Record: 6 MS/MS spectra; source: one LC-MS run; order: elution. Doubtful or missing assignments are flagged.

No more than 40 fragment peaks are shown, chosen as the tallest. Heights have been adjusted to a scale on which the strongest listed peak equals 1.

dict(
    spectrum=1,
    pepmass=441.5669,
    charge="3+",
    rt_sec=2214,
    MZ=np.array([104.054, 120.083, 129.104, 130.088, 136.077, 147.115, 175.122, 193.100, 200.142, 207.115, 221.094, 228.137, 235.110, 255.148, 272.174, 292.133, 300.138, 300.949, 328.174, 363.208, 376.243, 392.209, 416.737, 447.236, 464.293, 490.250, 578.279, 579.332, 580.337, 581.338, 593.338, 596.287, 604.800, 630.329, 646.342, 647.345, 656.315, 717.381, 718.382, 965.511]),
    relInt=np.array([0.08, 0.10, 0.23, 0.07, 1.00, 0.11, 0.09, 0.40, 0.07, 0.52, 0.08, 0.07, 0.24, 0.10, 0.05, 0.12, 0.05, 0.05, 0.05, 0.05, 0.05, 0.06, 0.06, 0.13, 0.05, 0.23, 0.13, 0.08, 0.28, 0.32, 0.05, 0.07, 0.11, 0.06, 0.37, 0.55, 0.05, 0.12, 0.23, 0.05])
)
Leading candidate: INEDEKEFGLK with an M+1 precursor, probability 90%
Modifications: none | Calculated monoisotopic mass: 1320.6561 Da | Matched intensity: 16% | Protein match: Putative pre-16S rRNA nuclease (ruvX, A0AB35G075) | Species: Leuconostoc gelidum | Order taken from the database: D4-K6, F8-L10
Ions assigned: imm. F at 120.083; y1-H2O at 129.104; y1-NH3 at 130.088; y1 at 147.115; a2 at 200.142; b2 at 228.137; y7-H2O^2 at 416.737; y4 at 464.293; y5 at 593.338; y10-NH3^2 at 596.287; y10^2 at 604.800; y8 at 965.511

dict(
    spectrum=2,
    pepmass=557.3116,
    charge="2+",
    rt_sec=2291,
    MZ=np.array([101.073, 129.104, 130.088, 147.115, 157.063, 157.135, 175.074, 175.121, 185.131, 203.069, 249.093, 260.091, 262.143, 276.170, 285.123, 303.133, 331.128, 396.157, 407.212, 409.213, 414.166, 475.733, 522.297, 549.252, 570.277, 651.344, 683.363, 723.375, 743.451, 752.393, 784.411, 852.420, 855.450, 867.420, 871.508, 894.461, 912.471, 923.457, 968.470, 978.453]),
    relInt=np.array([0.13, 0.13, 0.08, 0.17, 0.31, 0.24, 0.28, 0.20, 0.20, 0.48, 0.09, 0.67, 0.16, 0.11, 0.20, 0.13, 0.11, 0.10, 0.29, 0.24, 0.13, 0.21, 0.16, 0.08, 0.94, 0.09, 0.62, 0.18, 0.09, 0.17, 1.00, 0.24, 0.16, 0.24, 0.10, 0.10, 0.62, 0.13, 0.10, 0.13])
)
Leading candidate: [Carbamidomethyl]-ANGAEVLINR, probability 40%
Ions assigned: a1 at 101.073; y1 at 175.121; y6 at 743.451; y8 at 871.508

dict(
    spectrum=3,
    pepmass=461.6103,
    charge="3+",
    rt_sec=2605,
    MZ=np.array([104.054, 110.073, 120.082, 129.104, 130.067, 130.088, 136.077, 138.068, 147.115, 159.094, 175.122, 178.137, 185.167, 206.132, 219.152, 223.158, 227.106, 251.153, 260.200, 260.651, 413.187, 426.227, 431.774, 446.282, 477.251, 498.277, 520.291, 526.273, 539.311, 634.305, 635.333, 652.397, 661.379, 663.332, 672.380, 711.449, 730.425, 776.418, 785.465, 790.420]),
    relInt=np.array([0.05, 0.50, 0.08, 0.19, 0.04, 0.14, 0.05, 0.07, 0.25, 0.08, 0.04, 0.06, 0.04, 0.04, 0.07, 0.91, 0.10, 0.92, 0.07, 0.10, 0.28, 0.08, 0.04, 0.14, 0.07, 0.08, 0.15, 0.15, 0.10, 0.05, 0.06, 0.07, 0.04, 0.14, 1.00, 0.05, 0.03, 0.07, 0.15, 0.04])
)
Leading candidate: KYDLPIIIHNR with an M+1 precursor, probability 85%
Modifications: none | Calculated monoisotopic mass: 1380.7878 Da | Matched intensity: 16% | Order taken from the database: K1-L4, P5-I6, H9-N10
Ions assigned: imm. H at 110.073; imm. Y at 136.077; y1 at 175.122; y3 at 426.227; y7^2 at 431.774; b4 at 520.291; y4 at 539.311; y5 at 652.397; b6 at 730.425

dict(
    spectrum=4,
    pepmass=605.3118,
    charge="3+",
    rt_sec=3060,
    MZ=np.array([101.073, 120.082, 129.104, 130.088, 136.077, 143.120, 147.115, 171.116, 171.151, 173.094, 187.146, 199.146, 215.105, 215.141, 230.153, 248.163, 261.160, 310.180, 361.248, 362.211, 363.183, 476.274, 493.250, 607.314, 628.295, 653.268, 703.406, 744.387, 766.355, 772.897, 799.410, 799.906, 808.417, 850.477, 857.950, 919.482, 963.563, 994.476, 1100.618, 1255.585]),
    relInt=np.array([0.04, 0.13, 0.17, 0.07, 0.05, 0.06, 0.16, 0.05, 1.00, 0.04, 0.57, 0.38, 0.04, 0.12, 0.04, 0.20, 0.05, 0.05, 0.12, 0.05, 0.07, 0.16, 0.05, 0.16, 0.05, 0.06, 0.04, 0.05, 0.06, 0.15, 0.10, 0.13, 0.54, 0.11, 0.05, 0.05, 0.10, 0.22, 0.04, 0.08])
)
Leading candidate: LFREETTDTLMIMGR with an M+1 precursor, probability 70%
Ions assigned: imm. F at 120.082; b2 at 261.160; y3 at 363.183; y4 at 476.274; y5 at 607.314

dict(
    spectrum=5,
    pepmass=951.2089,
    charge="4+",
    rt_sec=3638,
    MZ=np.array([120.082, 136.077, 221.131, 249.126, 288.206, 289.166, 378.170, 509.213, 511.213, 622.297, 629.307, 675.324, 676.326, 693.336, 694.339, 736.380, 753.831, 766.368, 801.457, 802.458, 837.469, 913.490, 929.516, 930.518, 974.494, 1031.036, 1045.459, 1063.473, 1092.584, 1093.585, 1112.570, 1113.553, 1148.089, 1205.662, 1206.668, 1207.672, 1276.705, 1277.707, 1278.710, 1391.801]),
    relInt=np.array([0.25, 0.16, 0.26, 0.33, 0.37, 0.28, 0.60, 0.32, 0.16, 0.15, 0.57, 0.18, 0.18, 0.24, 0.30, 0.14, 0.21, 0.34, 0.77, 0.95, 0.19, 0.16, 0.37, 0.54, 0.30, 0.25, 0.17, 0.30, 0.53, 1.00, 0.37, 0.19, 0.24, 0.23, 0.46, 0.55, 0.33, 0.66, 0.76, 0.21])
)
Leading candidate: SAHFNNASFSPTNMAYINDDELIQQLIHPQDNR with an M+1 precursor, probability 80%; SAHFNNASFSPTN[Deamidated]MAYINDDELIQQLIHPQDNR, probability 10%
Ions assigned (best match): imm. F at 120.082; imm. Y at 136.077; y2 at 289.166; y5 at 629.307; b14^2 at 753.831; y6 at 766.368; y16^2 at 974.494; y17^2 at 1031.036; b10-H2O at 1045.459; b10 at 1063.473; y18^2 at 1112.570; y19^2 at 1148.089

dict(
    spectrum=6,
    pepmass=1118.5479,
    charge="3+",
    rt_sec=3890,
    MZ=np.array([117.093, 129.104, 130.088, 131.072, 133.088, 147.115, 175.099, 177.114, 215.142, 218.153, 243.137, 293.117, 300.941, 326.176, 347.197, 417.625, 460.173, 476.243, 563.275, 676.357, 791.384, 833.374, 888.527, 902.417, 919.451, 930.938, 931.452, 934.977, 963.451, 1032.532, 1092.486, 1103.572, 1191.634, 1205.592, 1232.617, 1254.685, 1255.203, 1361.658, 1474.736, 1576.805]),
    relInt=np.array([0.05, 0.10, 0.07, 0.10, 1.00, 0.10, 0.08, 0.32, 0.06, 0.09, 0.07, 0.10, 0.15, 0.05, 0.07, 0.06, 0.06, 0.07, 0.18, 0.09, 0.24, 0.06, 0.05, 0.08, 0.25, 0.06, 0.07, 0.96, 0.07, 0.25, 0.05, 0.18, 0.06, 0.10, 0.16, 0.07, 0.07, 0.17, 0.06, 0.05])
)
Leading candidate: EKFSNEDIELTQDDLTLEEALQDLSEEAK with an M+1 precursor, probability 65%; EKFSNEDIELTQDDLTLEEALQN[Deamidated]LSEEAK with an M+1 precursor, probability 25%
Ions assigned (best match): y1-H2O at 129.104; y1-NH3 at 130.088; y1 at 147.115; y2 at 218.153; y3 at 347.197; internal TQDD at 460.173; y4 at 476.243; y5 at 563.275; y6 at 676.357; y7 at 791.384; y8-NH3 at 902.417; y8 at 919.451; b16-H2O^2 at 930.938; b8 at 963.451; y9 at 1032.532; b9 at 1092.486; y10 at 1103.572; b10 at 1205.592; y11 at 1232.617; y12 at 1361.658; y13 at 1474.736

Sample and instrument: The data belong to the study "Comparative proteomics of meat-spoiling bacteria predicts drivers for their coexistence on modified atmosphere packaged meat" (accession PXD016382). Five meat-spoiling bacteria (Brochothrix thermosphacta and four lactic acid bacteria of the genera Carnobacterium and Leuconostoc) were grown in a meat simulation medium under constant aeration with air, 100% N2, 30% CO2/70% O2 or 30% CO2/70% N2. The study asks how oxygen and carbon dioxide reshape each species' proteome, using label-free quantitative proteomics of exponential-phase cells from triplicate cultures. Sample conditions: material: bacterial cells; medium: meat simulation medium; time: exponential growth phase. The protease used was trypsin. Setup: Q Exactive HF-X, HCD.